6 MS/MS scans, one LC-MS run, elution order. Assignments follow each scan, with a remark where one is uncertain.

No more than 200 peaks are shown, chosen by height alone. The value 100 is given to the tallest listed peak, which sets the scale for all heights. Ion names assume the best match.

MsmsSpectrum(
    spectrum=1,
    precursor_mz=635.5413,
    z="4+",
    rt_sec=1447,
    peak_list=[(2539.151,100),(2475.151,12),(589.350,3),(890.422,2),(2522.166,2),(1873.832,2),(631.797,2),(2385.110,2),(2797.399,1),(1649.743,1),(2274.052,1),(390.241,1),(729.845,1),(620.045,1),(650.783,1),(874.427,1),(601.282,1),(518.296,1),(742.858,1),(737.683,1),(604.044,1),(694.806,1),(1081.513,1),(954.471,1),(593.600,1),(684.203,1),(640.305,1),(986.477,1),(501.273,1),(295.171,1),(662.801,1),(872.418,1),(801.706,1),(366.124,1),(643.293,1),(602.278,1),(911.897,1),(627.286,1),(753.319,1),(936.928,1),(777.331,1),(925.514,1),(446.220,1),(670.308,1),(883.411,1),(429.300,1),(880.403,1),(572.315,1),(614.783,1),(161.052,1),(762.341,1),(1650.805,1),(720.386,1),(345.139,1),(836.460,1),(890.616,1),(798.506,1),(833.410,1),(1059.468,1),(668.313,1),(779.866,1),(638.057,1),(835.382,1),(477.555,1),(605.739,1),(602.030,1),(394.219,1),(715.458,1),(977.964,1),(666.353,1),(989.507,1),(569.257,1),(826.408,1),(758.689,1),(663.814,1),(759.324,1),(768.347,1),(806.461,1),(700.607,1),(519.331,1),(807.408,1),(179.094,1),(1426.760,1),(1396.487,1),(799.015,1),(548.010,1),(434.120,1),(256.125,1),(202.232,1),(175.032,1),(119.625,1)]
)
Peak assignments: 390.241 [y3+]; 518.296 [y4+]; 589.350 [y5+]; 295.171 [y5++]; 833.410 [y7+]; 890.422 [y8+]; 989.507 [y9+]; 977.964 [y18++]; 1059.468 [y19++]; 2274.052 [y21+]; 758.689 [y21+++]; 601.282 [y22++++]; 650.783 [b12++]; 1649.743 [b15+]; 501.273 [y4-NH3+]; 572.315 [y5-NH3+]; 872.418 [y8-H2O+]; 2385.110 [y22-NH3+]; 2539.151 [prec+]
Peptide call: HQGVM(+31.99)VGMGQKDSYVGDEAQSKR
Estimated confidence: doubtful, 20%
Could also be: HQGVMVGM(+31.99)GQKDSYVGDEAQSKR (doubtful, 15%)
These differ only in where the modification sits.

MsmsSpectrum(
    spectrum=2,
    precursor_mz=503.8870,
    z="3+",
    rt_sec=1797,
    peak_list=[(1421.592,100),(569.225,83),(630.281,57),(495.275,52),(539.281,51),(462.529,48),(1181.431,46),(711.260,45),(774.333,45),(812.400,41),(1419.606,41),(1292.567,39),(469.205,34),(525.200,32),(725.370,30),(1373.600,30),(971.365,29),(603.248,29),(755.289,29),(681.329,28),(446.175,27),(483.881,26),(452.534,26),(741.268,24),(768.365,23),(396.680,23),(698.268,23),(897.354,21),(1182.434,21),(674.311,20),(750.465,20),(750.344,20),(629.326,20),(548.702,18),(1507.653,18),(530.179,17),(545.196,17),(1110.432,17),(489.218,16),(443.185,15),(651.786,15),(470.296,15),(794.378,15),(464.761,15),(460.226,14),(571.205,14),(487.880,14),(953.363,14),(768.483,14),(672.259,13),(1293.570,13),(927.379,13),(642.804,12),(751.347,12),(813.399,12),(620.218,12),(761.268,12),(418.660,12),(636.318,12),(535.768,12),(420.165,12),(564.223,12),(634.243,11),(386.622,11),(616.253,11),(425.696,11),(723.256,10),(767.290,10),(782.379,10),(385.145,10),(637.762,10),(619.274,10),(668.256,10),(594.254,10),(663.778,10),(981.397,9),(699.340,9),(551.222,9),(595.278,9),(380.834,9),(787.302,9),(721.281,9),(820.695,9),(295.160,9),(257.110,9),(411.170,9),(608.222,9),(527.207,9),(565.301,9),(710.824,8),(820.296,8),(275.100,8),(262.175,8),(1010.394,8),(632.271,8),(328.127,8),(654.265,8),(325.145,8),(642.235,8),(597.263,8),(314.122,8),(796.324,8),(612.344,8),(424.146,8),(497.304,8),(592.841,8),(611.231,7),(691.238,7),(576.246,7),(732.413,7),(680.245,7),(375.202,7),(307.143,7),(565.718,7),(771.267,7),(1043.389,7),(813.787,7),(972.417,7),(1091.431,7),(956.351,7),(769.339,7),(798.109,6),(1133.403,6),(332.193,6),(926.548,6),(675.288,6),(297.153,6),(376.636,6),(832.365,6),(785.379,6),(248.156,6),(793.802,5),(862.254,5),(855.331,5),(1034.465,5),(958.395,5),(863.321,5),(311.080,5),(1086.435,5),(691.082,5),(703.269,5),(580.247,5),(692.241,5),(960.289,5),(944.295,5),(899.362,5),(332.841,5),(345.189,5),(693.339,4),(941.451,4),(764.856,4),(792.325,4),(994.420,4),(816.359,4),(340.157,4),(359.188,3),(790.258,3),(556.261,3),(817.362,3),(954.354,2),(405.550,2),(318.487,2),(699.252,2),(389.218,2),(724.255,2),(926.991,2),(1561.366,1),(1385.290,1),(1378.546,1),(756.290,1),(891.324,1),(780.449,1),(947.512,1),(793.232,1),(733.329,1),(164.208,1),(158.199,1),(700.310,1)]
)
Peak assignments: 248.156 [y2+]; 539.281 [y4+]; 725.370 [y5+]; 812.400 [y6+]; 941.451 [y7+]; 345.189 [b3+]; 569.225 [b5+]; 698.268 [b6+]; 971.365 [b8+]; 359.188 [y3-NH3+]; 794.378 [y6-H2O+]; 551.222 [b5-H2O+]; 680.245 [b6-H2O+]; 767.290 [b7-H2O+]; 953.363 [b8-H2O+]; 954.354 [b8-NH3+]; 813.399 [y6+ isotope]
Peptide call: SRTEAESWYQTK with an aluminium ion in place of three protons (+23.958 Da) (unlocalised)
Estimated confidence: tentative, 40%

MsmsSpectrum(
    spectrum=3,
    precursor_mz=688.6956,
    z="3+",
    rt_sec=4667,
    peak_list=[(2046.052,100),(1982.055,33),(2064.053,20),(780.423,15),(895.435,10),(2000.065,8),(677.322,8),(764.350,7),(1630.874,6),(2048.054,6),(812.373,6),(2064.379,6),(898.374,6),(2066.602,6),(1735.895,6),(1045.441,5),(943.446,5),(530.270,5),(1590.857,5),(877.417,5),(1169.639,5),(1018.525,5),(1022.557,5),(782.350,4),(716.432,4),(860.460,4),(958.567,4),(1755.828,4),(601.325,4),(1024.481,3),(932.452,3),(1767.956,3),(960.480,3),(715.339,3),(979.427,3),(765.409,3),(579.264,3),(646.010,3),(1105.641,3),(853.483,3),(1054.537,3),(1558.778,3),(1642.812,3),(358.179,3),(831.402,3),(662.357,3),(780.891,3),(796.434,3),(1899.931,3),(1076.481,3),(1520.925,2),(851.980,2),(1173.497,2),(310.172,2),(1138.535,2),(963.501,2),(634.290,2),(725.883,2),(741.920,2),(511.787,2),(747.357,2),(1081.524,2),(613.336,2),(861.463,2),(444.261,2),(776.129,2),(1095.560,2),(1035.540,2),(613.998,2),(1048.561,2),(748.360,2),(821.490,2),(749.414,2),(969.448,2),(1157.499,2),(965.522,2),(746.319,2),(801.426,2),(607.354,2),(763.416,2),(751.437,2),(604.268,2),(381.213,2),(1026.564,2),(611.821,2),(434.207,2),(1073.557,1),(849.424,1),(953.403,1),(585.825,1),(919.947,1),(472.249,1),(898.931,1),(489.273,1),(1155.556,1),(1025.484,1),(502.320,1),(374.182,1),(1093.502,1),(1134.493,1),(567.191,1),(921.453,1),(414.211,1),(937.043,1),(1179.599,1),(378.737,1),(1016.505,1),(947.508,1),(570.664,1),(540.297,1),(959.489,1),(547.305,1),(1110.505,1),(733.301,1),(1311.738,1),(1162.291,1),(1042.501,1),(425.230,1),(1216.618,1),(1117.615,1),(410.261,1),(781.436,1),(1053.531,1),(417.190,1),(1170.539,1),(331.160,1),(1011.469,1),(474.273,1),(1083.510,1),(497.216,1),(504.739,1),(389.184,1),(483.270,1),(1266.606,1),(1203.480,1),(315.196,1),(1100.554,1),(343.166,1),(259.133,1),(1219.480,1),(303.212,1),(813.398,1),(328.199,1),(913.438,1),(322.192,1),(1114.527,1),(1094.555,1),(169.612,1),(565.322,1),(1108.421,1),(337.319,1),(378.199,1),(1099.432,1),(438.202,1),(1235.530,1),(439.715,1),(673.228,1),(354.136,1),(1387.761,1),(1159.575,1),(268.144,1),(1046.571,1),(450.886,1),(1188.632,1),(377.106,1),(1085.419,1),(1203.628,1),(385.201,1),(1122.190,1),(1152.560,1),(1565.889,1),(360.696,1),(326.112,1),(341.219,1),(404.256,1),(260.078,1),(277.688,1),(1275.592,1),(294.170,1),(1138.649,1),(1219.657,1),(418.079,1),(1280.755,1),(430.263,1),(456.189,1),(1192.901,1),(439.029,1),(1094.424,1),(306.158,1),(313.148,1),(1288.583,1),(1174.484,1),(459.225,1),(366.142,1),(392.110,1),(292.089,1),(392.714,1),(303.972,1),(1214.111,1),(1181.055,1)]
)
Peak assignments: 310.172 [y2+]; 780.423 [y6+]; 483.270 [y8++]; 1022.557 [y9+]; 511.787 [y9++]; 1169.639 [y10+]; 782.350 [b7+]; 895.435 [b8+]; 1042.501 [b9+]; 959.489 [b17++]; 716.432 [y6-CH4SO+]; 763.416 [y6-NH3+]; 958.567 [y9-CH4SO+]; 1105.641 [y10-CH4SO+]; 417.190 [b4-H2O+]; 530.270 [b5-H2O+]; 764.350 [b7-H2O+]; 877.417 [b8-H2O+]; 1024.481 [b9-H2O+]; 1081.524 [b10-H2O+]; 1138.535 [b11-H2O+]; 1266.606 [b12-H2O+]; 1899.931 [b17-H2O+]; 2064.053 [prec+]; 1025.484 [b9-H2O+ isotope]
Peptide call: EPAHLM(+15.99)SLFGGKPM(+15.99)IIYK
Estimated confidence: doubtful, 35%

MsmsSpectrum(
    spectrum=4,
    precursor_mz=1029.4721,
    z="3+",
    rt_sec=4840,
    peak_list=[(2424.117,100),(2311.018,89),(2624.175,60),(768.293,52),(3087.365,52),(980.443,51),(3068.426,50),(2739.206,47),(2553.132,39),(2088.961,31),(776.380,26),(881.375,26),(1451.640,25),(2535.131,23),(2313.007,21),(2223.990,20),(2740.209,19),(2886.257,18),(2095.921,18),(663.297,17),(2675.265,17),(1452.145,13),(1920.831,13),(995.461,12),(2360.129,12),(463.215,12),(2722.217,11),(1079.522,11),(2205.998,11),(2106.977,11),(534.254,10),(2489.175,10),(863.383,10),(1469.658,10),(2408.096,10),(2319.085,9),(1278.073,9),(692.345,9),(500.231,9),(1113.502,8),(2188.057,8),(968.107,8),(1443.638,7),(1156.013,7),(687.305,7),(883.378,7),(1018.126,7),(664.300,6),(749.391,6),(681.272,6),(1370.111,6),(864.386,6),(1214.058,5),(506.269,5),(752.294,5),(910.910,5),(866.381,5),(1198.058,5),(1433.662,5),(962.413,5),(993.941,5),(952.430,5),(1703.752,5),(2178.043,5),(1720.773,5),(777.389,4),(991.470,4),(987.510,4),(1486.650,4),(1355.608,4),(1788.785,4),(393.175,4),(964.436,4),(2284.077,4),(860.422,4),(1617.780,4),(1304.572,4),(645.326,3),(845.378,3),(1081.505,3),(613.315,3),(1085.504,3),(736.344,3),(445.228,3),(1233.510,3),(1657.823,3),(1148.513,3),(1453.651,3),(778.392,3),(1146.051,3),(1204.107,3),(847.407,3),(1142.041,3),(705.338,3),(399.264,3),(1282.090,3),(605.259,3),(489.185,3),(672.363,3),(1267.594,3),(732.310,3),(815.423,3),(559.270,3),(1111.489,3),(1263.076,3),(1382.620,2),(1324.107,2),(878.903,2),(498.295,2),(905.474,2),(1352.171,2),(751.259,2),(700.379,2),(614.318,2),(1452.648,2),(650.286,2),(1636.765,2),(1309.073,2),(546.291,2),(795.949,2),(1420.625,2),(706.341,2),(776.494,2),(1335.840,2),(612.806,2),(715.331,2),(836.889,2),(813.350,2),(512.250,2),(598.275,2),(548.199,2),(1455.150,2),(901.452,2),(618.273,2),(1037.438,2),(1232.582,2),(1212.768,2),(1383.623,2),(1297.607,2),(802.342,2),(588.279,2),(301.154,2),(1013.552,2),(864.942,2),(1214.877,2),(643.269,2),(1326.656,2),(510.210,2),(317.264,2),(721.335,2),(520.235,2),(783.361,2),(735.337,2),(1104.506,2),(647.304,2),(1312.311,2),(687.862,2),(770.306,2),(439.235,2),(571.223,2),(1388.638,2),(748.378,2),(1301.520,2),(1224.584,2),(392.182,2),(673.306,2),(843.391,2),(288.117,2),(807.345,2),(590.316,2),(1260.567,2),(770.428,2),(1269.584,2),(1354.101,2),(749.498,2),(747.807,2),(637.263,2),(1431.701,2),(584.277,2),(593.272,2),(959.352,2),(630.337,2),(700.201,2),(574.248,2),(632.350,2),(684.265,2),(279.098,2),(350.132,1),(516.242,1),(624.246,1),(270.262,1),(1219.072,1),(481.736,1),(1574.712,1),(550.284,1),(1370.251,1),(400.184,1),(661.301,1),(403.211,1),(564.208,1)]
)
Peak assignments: 403.211 [y3+]; 681.272 [y5+]; 768.293 [y6+]; 881.375 [y7+]; 980.443 [y8+]; 1079.522 [y9+]; 1267.594 [y11+]; 1382.620 [y12+]; 1469.658 [y13+]; 735.337 [y13++]; 910.910 [y16++]; 2095.921 [y18+]; 2223.990 [y19+]; 2311.018 [y20+]; 1156.013 [y20++]; 2424.117 [y21+]; 2553.132 [y22+]; 2624.175 [y23+]; 2739.206 [y24+]; 1370.111 [y24++]; 1451.640 [y25++]; 463.215 [b4+]; 534.254 [b5+]; 663.297 [b6+]; 776.380 [b7+]; 991.470 [b9+]; 1617.780 [b14+]; 1920.831 [b17+]; 2106.977 [b19+]; 2205.998 [b20+]; 2319.085 [b21+]; 751.259 [y6-NH3+]; 1148.513 [y10-H2O+]; 783.361 [y14-NH3++]; 2535.131 [y22-H2O+]; 2722.217 [y24-NH3+]; 516.242 [b5-H2O+]; 1486.650 [b13-H2O+]; 952.430 [b17-NH3++]; 995.461 [b18-H2O++]; 2088.961 [b19-H2O+]; 2178.043 [a20+]; 279.098 [YD internal]; 350.132 [YDA internal]; 392.182 [LYD internal]; 664.300 [b6+ isotope]; 777.389 [b7+ isotope]; 778.392 [b7+ 2nd isotope]; 1383.623 [y12+ isotope]; 1452.145 [y25++ isotope]; 1452.648 [y25++ 2nd isotope]; 2740.209 [y24+ isotope]
Peptide call: ALYDAELSQM(+15.99)QTHISDTSVVLSM(+31.99)DNNR
Estimated confidence: fairly confident, 85%
Chemical formula: C126H204N36O50S2; Calculated monoisotopic mass: 3085.3968 Da; Mass error: -0.8 ppm; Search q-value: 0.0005

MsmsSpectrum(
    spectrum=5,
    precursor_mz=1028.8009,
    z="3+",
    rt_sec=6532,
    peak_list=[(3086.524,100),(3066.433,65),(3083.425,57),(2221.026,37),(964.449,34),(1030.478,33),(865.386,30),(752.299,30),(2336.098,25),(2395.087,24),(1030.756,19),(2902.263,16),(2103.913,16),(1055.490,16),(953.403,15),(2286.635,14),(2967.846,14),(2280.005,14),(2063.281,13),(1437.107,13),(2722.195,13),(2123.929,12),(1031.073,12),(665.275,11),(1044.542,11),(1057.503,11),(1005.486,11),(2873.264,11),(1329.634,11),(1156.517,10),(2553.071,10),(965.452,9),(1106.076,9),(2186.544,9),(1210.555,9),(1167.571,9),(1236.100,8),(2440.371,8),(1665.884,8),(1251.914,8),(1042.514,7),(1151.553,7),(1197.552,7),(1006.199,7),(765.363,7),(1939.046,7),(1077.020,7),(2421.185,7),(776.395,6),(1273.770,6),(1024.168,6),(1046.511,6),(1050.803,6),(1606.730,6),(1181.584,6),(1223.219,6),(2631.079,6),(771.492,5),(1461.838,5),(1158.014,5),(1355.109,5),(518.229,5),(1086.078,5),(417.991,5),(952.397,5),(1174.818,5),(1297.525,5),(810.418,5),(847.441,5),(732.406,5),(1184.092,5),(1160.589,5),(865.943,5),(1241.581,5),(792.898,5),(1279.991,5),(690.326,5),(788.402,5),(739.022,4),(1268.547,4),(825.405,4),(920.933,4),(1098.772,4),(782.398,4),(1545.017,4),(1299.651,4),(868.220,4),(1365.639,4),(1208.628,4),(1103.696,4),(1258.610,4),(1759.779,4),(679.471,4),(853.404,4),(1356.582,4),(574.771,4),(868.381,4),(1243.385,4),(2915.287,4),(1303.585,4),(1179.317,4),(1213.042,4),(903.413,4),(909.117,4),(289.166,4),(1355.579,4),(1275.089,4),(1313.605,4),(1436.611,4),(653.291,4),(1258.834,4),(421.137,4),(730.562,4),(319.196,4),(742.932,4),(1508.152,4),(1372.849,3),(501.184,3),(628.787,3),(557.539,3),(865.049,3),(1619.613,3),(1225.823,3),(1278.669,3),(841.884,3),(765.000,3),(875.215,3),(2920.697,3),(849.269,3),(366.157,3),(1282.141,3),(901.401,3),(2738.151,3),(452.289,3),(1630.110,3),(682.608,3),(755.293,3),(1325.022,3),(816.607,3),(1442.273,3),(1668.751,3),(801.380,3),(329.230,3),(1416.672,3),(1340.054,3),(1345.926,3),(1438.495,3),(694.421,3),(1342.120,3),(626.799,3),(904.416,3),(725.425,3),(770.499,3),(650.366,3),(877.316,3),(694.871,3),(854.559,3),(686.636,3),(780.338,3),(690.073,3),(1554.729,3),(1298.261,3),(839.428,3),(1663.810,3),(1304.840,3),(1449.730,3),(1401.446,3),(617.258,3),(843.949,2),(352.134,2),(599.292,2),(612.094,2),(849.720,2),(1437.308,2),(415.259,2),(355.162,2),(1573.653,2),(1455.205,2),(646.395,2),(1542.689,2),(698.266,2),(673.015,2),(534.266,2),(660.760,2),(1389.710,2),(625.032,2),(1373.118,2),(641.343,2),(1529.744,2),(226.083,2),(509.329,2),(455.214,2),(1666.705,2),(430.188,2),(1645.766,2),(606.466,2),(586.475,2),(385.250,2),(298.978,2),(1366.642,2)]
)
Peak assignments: 289.166 [y2+]; 518.229 [y4+]; 665.275 [y5+]; 752.299 [y6+]; 865.386 [y7+]; 964.449 [y8+]; 1197.552 [y21++]; 1355.109 [y24++]; 801.380 [y7-CH4SO+]; 1275.089 [b23-H2O++]; 965.452 [y8+ isotope]
Peptide call: VLYDAELSQM(+15.99)QTHVSDTSVVLSM(+15.99)DNNR
Estimated confidence: doubtful, 30%
Could also be: VLYDAELSQMQTH(+15.99)VSDTSVVLSM(+15.99)DNNR (doubtful, 10%)
These differ only in where the modification sits.

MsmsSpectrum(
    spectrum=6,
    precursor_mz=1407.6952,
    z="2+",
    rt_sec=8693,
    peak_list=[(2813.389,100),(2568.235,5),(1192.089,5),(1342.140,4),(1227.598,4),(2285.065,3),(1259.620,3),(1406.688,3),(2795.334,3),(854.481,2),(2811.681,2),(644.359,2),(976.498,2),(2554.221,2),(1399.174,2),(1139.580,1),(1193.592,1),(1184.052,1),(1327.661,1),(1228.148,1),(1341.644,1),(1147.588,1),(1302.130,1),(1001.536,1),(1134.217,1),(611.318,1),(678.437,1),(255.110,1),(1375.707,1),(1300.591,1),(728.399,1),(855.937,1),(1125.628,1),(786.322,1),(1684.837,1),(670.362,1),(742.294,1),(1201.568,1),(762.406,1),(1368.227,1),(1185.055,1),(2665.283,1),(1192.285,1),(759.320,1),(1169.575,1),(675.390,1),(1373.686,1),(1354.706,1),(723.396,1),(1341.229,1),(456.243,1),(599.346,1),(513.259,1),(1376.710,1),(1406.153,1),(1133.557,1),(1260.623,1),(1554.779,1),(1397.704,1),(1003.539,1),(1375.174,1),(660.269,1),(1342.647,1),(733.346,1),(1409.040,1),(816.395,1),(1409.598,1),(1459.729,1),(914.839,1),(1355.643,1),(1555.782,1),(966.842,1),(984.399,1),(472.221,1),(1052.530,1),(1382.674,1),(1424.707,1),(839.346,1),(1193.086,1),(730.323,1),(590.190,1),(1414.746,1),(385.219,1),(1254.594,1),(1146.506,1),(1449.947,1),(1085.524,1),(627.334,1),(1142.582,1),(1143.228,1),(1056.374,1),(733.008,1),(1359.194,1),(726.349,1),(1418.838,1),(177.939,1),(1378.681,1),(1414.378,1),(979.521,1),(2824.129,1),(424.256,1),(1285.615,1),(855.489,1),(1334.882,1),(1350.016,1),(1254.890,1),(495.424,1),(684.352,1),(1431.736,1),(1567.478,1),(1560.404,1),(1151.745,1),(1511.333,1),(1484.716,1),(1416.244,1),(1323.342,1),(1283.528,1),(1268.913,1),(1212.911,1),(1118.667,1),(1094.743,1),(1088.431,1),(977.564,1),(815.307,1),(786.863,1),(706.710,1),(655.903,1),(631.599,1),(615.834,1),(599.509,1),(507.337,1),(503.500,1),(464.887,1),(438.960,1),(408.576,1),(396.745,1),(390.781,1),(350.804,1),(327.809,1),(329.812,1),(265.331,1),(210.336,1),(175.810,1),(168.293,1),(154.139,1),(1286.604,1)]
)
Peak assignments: 644.359 [y6+]; 1001.536 [y9+]; 1259.620 [y11+]; 1459.729 [y13+]; 599.346 [b5+]; 728.399 [b6+]; 976.498 [b8+]; 1139.580 [b9+]; 1554.779 [b13+]; 1085.524 [b18++]; 1192.089 [b20++]; 1227.598 [b21++]; 1341.644 [b23++]; 627.334 [y6-NH3+]; 1354.706 [y12-H2O+]; 1133.557 [b19-H2O++]; 2665.283 [b23-NH3+]; 2813.389 [prec+]; 1260.623 [y11+ isotope]; 1342.140 [b23++ isotope]; 1342.647 [b23++ 2nd isotope]; 1555.782 [b13+ isotope]
Peptide call: TLRDIETFYNTSIEEM(+15.99)PLNVADLI with an M+1 precursor
Estimated confidence: fairly confident, 85%
Chemical formula: C124H197N29O43S; Calculated monoisotopic mass: 2812.3841 Da; Organism: Homo sapiens

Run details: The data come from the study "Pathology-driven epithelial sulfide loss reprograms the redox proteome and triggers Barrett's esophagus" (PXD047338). The analysed material came from Homo sapiens. Biopsies lysed in HEN buffer with NBF-Cl; persulfidated proteins enriched (dimedone-based switch) or total proteome after methanol/chloroform precipitation; trypsin digestion, HLB desalting; nanoLC C18 gradient, timsTOF Pro 2 PASEF DDA; PEAKS Online. Recorded for this sample: material: esophageal biopsy. Cleavage enzyme: trypsin. Run on timsTOF Pro 2.